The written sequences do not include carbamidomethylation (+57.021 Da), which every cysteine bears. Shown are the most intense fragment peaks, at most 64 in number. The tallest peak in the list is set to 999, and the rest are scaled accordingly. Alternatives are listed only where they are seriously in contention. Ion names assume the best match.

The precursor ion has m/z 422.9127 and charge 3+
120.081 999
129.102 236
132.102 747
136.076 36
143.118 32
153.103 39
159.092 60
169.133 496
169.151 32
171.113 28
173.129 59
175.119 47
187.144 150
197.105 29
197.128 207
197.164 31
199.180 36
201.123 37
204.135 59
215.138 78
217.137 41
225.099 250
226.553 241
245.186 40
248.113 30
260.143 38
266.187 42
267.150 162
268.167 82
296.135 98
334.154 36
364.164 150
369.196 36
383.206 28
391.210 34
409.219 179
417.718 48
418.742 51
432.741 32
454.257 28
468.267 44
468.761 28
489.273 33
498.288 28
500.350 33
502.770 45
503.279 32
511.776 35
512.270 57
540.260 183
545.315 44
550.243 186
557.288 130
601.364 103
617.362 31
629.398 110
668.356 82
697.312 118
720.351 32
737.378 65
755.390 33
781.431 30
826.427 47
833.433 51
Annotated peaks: 132.102 y1, 245.186 y2, 225.099 b2, 296.135 b3, 409.219 b4, 540.260 b5, 668.356 b6, 383.206 b7++, 432.741 b8++, 511.776 b10++, 391.210 b4-H2O, 502.770 b10-H2O++, 197.105 a2, 268.167 internal PVA
Best candidate: HSAIMKPVASLL
Confidence: confident, 99%
Lower-ranked matches: nothing close
Monoisotopic mass: 1265.7166 Da | Taxon: Fervidobacterium changbaicum | Measured neutral mass: 1265.716 Da | Termini: one end was not made by the enzyme | Residues whose order the peaks leave open: H1-S2, A9-S10

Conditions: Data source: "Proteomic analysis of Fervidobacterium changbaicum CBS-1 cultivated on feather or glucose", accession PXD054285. The origin of the sample is Fervidobacterium changbaicum. Sample conditions: strain: CBS-1; genome: CP026721. Digestion enzyme: trypsin. The instrument in this experiment was Orbitrap Exploris 480.